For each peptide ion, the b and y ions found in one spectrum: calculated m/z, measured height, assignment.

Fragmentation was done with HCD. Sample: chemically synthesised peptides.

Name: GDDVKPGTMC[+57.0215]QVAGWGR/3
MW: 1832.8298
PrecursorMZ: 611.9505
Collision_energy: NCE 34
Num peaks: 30
173.056 11 b2
175.119 10 y1
232.140 7 y2
273.643 1 y5^2
288.083 24 b3
323.177 1 y6^2
387.151 7 b4
418.220 7 y3
467.222 1 y8^2
475.241 45 y4
546.278 100 y5
611.776 1 y11^2
612.299 3 b6
645.347 44 y6
660.303 8 y12^2
669.320 2 b7
724.350 6 y13^2
770.368 11 b8
773.405 20 y7
773.885 1 y14^2
831.398 1 y15^2
901.408 14 b9
933.436 16 y8
1061.439 6 b10
1064.476 2 y9
1165.524 1 y10
1189.498 8 b11
1222.546 2 y11
1288.566 1 b12
1319.598 6 y12

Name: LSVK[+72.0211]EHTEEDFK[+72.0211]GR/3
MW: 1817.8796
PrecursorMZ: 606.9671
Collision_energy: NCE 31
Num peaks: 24
175.119 45 y1
201.123 59 b2
232.140 35 y2
290.166 17 y4^2
300.192 14 b3
432.257 7 y3
527.246 12 y8^2
563.275 8 b9^2
579.325 42 y4
595.775 20 y9^2
660.297 7 y10^2
694.352 4 y5
760.355 75 y11^2
766.409 3 b6
809.889 50 y12^2
823.394 17 y6
853.405 100 y13^2
952.437 17 y7
996.500 3 b8
1053.485 34 y8
1190.544 33 y9
1240.569 3 b10
1319.586 4 y10
1519.702 3 y11

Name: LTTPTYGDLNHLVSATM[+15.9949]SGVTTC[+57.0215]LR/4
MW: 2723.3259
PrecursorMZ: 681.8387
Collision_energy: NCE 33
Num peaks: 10
175.119 38 y1
215.139 5 b2
288.203 15 y2
403.713 5 y7^2
520.747 8 y9^2
550.276 6 y15^3
588.291 5 y16^3
713.372 4 b13^2
756.381 7 y14^2
806.419 100 y7

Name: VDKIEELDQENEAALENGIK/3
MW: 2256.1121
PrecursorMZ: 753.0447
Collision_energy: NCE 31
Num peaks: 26
147.113 100 y1
159.113 10 y3^2
215.103 65 b2
260.197 41 y2
317.218 93 y3
343.198 40 b3
357.687 8 b6^2
414.229 17 b7^2
456.282 73 b4
471.743 25 b8^2
535.772 5 b9^2
585.324 58 b5
600.293 27 b10^2
657.315 4 b11^2
673.388 3 y6
714.367 36 b6
721.836 65 b12^2
757.354 22 b13^2
827.451 42 b7
942.478 83 b8
970.958 1 b17^2
1070.536 15 b9
1079.529 10 y19^2
1199.579 9 b10
1313.622 11 b11
1584.739 4 b14

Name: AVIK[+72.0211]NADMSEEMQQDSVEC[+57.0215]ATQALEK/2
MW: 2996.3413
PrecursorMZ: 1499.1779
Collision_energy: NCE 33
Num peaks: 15
147.113 22 y1
171.113 31 b2
276.155 34 y2
284.197 35 b3
389.239 87 y3
460.277 98 y4
484.313 59 b4
588.335 51 y5
598.356 35 b5
669.393 68 b6
689.383 100 y6
760.420 46 y7
784.420 46 b7
803.872 24 y14^2
915.460 23 b8

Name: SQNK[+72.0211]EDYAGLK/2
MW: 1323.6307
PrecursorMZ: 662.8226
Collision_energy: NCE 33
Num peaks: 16
147.113 52 y1
216.098 67 b2
260.197 33 y2
317.218 34 y3
330.141 14 b3
388.255 34 y4
498.256 8 y8^2
530.257 10 b4
551.319 38 y5
555.277 4 y9^2
619.307 29 y10^2
659.299 9 b5
666.346 45 y6
795.388 83 y7
995.504 48 y8
1109.547 100 y9

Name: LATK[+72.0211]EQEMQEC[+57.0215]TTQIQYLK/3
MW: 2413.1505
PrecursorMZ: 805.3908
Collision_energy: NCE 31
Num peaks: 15
147.113 100 y1
185.128 49 b2
260.197 41 y2
286.176 3 b3
423.260 50 y3
551.319 57 y4
615.335 30 b5
664.403 32 y5
743.393 71 b6
792.461 26 y6
811.855 24 b13^2
872.436 38 b7
875.885 6 b14^2
994.557 26 y8
1003.477 9 b8

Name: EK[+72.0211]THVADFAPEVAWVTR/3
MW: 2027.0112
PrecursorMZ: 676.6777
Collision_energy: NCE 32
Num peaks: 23
175.119 100 y1
330.166 18 b2
369.693 5 b6^2
427.206 12 b7^2
479.261 21 y8^2
500.740 5 b8^2
561.314 18 y4
568.273 12 b4
632.352 30 y5
645.828 1 y11^2
667.341 17 b5
730.880 1 y13^2
731.420 20 y6
738.378 1 b6
827.399 3 b14^2
853.405 16 b7
860.462 15 y7
927.457 5 b16^2
957.515 46 y8
1000.473 22 b8
1071.510 18 b9
1168.563 1 b10
1297.606 1 b11

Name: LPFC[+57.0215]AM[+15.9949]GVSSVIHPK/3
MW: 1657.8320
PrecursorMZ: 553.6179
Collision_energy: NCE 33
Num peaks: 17
147.113 6 y1
191.116 1 y3^2
211.144 7 b2
244.166 46 y2
297.192 4 y5^2
340.708 3 y6^2
381.224 22 y3
384.224 7 y7^2
494.309 25 y4
589.280 2 b5
593.377 18 y5
680.409 30 y6
767.441 100 y7
793.337 19 b7
866.509 2 y8
923.531 9 y9
1070.566 2 y10